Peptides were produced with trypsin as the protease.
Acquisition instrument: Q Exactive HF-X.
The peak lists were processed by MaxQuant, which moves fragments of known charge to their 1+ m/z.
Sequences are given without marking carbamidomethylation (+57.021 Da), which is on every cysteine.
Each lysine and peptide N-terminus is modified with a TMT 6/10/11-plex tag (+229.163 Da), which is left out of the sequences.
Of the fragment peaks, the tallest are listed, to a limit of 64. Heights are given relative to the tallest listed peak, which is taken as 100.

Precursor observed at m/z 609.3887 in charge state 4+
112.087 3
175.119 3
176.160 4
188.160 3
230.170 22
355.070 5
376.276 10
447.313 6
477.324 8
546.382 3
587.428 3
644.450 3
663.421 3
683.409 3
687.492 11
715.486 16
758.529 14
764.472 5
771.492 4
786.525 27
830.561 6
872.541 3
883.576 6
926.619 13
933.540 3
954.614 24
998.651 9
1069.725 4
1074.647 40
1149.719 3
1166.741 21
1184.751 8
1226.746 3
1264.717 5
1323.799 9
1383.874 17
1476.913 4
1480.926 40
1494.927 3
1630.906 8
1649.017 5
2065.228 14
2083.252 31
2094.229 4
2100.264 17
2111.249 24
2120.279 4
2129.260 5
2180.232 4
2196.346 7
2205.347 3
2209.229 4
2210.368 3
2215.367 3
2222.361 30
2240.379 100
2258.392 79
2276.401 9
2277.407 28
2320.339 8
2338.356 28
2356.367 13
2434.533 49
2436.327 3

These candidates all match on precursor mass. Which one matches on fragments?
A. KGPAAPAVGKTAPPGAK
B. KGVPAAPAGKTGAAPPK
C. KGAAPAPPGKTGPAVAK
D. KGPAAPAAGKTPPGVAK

C (KGAAPAPPGKTGPAVAK).

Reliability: high, 99%
Peak assignments: 2434.533 -> prec; 1480.926 -> y11; 786.525 -> b4; 954.614 -> b6; 230.170 -> whole tag; 1383.874 -> y10; 715.486 -> b3; 758.529 -> a4; 926.619 -> a6; 687.492 -> a3; 376.276 -> y1; 883.576 -> b5; 447.313 -> y2; 1649.017 -> y13; 771.492 -> y6; 663.421 -> b15^3+; 587.428 -> b1; 872.541 -> y7; 644.450 -> b2; 546.382 -> y3